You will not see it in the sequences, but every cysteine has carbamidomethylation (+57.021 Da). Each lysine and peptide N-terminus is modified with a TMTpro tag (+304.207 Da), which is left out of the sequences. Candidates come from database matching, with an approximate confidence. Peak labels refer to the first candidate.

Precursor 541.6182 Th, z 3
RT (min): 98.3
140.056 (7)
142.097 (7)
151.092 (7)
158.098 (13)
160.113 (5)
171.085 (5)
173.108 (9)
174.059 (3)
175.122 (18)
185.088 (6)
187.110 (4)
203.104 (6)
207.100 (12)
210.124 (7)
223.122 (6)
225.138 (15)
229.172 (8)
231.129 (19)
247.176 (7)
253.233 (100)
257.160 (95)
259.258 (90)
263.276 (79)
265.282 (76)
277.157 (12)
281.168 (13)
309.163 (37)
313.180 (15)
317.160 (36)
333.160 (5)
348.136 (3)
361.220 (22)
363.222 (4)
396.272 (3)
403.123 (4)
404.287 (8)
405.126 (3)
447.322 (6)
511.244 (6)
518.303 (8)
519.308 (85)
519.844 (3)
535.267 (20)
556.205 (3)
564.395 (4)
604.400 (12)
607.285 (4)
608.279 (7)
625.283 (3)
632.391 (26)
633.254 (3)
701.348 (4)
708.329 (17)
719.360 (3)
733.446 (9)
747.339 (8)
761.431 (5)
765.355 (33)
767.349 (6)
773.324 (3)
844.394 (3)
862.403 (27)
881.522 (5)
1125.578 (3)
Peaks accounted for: y1 +R at 175.122, y3 +SV at 361.220, y5 +MD at 607.285, y6 +T at 708.329, y7 +G at 765.355, y8 +P at 862.403, b1 +V at 404.287, b2 +D at 519.308, b3 +L at 632.391, b4 +E at 761.431, y2-NH3 at 257.160, y7-H2O at 747.339, y8-H2O at 844.394, a3 at 604.400
Peptide call: VDLEPGTMDSVR
Confidence in the match: near certain, 99%
Mods: only the fixed ones
Formula: C62[13C]7H116N16[15N]2O24S
Mass error: +1.3 ppm
Matched intensity: 34%
Bonds covered: 9 of 11
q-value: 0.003
Precursor neutral mass: 1621.833 Da
Order not fixed by the main ion series: M8-D9, S10-V11

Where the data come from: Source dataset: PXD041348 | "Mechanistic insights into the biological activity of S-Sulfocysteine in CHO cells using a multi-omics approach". The sample comes from Cricetulus griseus. The proteins had been digested by trypsin. Measurements were performed with timsTOF Pro as the instrument.